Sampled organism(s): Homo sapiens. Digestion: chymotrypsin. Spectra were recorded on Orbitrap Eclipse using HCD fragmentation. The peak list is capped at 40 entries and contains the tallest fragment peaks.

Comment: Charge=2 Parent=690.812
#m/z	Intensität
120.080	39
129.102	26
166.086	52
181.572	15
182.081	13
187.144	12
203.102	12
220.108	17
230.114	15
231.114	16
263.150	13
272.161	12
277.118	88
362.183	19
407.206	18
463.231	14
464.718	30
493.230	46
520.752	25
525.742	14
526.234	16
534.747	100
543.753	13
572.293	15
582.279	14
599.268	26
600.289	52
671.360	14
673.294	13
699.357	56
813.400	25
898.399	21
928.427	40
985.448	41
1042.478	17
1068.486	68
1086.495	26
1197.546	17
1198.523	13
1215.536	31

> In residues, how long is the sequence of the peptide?
12 residues in total.

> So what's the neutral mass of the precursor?
Multiplying (m/z − 1.00728) by 2 gives a neutral mass of 1379.609 Da.

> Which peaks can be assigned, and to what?
| m/z | ion |
|---|---|
| 534.747 | b10-H2O++ |
| 277.118 | y2-H2O |
| 1068.486 | b10-H2O |
| 699.357 | b6 |
| 600.289 | b5 |
| 166.086 | y1 |
| 493.230 | b9++ |
| 985.448 | b9 |
| 928.427 | b8 |
| 120.080 | immonium F |
| 1215.536 | b11 |
| 464.718 | b8++ |
| 1086.495 | b10 |
| 599.268 | b11-H2O++ |
| 813.400 | b7 |
| 362.183 | b3 |
| 407.206 | b7++ |
| 572.293 | a5 |
| 463.231 | b4 |
| 582.279 | b5-H2O |
| 671.360 | a6 |
| 543.753 | b10++ |
| 1198.523 | b11-NH3 |

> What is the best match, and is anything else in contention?
[Gln->pyro-Glu]-QLHTHVNDGTEF (confident, 99%)

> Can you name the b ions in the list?
b3, b4, b5, b6, b7, b8, b9, b10 and b11.

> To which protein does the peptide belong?
Non-selective voltage-gated ion channel VDAC3 (VDAC3, Q9Y277), residues 179 to 190.

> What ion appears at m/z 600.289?
The identity of the m/z 600.289 peak is b5: the first 5 residues (QLHTH), charge 1+.